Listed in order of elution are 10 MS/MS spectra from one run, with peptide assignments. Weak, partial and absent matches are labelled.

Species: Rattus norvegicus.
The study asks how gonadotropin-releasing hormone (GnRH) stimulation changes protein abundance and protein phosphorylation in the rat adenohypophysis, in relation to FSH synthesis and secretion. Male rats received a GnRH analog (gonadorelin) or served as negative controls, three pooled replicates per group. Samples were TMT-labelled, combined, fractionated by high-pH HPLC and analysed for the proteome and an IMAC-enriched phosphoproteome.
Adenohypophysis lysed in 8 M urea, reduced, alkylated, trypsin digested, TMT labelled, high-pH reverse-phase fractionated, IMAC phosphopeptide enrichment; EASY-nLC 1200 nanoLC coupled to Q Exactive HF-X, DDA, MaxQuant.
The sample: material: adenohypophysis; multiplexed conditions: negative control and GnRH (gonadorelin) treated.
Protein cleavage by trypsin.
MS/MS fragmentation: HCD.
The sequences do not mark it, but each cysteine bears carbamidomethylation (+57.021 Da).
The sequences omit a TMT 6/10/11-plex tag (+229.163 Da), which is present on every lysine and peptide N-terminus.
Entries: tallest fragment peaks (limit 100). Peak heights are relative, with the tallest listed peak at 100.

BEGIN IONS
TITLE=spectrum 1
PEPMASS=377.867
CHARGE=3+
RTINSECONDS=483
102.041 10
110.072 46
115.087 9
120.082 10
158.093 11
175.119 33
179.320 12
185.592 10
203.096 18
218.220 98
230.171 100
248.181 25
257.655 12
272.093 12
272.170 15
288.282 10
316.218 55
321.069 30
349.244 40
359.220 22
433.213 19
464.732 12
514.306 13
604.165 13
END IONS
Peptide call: unknown

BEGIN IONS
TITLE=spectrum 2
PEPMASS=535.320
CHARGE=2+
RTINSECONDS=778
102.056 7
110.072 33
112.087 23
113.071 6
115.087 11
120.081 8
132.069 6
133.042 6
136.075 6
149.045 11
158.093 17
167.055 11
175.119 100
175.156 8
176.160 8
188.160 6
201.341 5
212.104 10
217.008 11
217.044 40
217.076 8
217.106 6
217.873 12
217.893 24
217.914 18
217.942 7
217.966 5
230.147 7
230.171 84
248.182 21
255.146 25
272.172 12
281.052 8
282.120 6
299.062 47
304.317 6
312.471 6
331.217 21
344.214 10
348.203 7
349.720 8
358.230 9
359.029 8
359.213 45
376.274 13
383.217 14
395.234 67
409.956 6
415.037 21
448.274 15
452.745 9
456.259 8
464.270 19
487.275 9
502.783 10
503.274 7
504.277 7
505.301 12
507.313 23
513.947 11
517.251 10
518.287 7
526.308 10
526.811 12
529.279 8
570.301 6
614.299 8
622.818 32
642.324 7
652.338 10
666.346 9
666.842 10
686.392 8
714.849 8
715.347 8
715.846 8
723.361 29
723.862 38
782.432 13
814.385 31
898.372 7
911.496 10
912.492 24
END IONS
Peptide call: no peptide assigned

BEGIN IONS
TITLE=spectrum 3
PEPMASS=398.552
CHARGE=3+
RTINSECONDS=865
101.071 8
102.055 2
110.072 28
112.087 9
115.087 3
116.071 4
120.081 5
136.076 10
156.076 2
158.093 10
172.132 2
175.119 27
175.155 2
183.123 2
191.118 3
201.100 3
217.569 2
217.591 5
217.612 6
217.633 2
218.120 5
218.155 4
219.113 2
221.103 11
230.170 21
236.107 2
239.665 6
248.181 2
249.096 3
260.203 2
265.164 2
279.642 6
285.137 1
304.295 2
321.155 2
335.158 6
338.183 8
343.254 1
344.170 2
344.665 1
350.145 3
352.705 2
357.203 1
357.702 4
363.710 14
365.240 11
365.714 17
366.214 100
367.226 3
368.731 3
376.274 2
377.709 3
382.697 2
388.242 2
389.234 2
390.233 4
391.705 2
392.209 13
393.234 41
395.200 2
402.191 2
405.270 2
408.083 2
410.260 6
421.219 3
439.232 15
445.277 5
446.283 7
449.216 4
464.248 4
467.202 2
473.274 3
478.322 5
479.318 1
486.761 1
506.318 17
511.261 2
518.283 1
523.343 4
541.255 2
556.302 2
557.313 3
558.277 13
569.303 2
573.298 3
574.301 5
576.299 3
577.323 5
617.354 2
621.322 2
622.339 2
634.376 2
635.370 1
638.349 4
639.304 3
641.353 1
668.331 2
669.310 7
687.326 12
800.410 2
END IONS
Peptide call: unassigned

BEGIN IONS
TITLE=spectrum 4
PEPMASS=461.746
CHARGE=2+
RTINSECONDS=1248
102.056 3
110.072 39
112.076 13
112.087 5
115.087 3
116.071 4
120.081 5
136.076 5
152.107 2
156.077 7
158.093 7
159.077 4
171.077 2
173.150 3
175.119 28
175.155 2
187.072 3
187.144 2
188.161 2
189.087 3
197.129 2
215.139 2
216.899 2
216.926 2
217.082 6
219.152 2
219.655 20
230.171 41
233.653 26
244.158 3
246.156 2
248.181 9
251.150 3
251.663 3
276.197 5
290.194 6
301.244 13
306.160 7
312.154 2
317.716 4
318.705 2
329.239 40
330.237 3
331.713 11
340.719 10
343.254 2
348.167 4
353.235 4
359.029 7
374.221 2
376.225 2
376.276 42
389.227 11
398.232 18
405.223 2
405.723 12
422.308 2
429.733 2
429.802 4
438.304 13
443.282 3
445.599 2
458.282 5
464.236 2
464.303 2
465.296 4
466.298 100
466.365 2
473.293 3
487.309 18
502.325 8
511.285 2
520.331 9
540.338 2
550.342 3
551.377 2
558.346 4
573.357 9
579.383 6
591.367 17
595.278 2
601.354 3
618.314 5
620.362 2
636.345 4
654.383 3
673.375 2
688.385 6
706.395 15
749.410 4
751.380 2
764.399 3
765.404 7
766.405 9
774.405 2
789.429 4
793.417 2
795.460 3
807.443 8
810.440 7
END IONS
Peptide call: not identified

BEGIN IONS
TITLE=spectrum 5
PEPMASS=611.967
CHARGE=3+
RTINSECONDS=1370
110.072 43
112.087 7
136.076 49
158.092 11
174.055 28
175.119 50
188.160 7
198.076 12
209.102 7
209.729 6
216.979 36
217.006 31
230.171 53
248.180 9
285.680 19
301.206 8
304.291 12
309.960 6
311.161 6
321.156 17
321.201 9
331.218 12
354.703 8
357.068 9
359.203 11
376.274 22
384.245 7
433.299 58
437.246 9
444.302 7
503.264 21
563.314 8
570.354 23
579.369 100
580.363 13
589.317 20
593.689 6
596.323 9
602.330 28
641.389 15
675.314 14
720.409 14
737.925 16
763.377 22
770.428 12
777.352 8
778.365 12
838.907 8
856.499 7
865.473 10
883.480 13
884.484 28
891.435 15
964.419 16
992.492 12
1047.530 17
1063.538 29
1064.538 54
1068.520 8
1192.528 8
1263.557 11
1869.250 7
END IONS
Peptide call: unassigned

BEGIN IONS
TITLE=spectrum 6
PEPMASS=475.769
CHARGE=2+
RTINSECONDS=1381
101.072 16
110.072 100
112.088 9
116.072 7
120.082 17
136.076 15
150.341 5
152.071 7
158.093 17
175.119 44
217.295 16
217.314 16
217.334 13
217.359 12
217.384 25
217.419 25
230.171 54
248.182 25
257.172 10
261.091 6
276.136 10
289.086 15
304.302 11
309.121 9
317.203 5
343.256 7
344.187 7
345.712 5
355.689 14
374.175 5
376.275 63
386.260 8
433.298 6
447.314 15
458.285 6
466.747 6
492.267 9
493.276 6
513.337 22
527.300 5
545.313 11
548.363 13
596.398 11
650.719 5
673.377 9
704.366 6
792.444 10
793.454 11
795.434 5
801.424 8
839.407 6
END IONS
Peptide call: no confident match

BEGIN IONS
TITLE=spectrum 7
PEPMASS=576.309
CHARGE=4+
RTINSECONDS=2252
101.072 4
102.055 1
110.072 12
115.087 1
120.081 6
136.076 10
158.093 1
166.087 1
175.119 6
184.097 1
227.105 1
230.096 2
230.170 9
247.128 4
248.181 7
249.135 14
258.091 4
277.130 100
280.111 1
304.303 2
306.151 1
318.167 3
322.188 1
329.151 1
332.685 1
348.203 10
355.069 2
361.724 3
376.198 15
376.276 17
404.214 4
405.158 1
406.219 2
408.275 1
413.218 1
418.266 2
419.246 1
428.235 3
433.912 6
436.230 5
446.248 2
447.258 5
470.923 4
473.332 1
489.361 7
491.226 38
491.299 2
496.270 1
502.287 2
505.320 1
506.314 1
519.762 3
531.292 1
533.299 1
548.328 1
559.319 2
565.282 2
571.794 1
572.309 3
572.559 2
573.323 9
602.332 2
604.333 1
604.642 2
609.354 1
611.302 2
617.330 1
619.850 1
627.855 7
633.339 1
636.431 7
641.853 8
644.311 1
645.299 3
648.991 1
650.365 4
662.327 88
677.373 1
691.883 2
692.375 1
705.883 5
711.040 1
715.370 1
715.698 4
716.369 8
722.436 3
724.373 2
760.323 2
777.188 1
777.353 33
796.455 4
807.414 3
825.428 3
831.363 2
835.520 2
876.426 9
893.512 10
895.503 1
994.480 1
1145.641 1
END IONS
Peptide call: unidentified

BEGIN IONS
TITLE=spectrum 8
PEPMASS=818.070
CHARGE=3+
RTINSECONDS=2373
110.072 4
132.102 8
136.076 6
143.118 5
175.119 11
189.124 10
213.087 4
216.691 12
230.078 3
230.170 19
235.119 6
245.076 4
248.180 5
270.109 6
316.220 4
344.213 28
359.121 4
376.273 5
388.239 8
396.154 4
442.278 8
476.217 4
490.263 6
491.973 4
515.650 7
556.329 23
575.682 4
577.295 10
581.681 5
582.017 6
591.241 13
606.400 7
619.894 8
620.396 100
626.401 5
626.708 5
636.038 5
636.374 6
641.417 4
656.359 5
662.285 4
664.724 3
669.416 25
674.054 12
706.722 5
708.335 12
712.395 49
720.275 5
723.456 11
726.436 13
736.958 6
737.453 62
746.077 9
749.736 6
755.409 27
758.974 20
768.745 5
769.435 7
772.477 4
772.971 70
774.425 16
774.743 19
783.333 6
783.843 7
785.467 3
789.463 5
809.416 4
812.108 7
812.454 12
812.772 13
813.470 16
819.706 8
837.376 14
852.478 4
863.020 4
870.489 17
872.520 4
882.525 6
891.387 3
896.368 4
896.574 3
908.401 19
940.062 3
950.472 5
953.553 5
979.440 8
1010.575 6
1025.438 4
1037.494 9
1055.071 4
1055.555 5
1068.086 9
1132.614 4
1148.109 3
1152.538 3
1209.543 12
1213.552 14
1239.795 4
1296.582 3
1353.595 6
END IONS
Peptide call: no reliable match

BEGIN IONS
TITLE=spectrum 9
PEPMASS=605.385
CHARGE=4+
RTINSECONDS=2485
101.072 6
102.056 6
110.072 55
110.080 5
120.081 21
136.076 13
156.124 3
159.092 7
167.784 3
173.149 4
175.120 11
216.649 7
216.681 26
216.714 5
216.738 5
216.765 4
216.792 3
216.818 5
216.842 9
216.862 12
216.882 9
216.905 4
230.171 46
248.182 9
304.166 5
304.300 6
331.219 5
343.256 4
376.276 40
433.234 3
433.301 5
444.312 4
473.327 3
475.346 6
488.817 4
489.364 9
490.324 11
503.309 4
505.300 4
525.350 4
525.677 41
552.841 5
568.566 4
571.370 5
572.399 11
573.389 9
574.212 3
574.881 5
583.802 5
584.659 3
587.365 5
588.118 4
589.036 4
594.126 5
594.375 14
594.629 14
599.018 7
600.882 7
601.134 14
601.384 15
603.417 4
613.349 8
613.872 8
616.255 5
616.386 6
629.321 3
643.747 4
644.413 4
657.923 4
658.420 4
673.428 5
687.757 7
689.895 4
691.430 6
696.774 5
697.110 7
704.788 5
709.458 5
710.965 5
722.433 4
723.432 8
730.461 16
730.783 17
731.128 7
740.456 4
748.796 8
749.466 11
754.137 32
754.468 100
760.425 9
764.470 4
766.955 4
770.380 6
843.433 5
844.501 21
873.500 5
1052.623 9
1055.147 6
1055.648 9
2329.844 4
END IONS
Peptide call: TATILDKLQKENK (0.90)
PTMs: only the fixed ones
Molecular formula: C97[13C]16H196N22[15N]4O30
Bond coverage: 9 of 12
Peak annotations: y1 (376.276), y2 (490.324), y4²⁺ (488.817), y5²⁺ (552.841), y7³⁺ (525.677), y12³⁺ (696.774), b1 (331.219), b3 (503.309), b4 (616.386), b6 (844.501), b7²⁺ (601.384), b8²⁺ (657.923), b11³⁺ (643.747), precursor-H2O⁴⁺ (600.882), precursor-NH3⁴⁺ (601.134), immonium Q (101.072), immonium E (102.056), whole tag (230.171), b8²⁺ iso1 (658.420), y12³⁺ iso1 (697.110)

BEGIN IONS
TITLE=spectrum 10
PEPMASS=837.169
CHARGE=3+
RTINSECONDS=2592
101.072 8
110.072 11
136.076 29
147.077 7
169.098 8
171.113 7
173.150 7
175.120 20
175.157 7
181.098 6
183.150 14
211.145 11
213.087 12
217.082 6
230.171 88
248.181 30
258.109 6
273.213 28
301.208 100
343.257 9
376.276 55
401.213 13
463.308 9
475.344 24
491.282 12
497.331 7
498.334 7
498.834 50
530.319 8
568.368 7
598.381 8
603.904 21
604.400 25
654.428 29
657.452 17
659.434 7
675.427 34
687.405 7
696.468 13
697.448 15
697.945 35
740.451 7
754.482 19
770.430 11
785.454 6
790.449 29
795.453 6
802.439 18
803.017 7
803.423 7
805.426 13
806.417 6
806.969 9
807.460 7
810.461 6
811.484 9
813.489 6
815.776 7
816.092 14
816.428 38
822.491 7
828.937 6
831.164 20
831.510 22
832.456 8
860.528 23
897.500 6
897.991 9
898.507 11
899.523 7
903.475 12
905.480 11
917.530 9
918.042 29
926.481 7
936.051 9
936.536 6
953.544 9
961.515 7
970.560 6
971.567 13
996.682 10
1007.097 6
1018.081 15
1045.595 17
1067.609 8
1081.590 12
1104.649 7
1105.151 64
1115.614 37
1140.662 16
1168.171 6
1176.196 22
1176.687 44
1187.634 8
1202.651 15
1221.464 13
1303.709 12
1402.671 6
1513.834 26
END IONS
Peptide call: no confident match